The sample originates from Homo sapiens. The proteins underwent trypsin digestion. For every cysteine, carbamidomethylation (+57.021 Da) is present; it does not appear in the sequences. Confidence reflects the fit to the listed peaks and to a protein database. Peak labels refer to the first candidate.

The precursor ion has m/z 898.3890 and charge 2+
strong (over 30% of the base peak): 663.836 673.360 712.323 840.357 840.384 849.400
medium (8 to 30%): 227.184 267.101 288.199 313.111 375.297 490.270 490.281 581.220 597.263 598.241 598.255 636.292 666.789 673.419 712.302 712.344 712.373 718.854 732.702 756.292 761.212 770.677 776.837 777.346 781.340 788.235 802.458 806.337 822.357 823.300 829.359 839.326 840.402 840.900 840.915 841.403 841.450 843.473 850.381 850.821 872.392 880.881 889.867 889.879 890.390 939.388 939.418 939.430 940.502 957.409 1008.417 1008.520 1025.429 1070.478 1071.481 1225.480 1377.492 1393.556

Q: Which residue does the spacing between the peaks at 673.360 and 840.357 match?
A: For a gap of 166.997, the match is serine (S) with phosphorylation, with residue mass 166.998.

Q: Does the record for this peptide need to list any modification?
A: Yes, as follows: phosphorylation on S9.

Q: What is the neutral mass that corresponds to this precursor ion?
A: Taking the proton mass 1.00728 off the m/z and then multiplying by 2 gives 1794.763 Da.

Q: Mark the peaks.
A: y7 = 840.36; y12(2+) = 712.32; parent-H3PO4(2+) = 849.40; y6 = 673.36; y8-H3PO4 = 841.45; b9-H3PO4 = 1025.43; y8 = 939.43; b5 = 598.24; y2 = 288.20; y7-H2O = 822.36; b5-NH3 = 581.22; y13(2+) = 776.84; b7-H2O = 839.33; b8-NH3 = 939.39; parent-NH3(2+) = 889.88; y9 = 1070.48

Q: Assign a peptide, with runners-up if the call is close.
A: ENEPQQMVS(ph)PSNSLR (prob. 98%)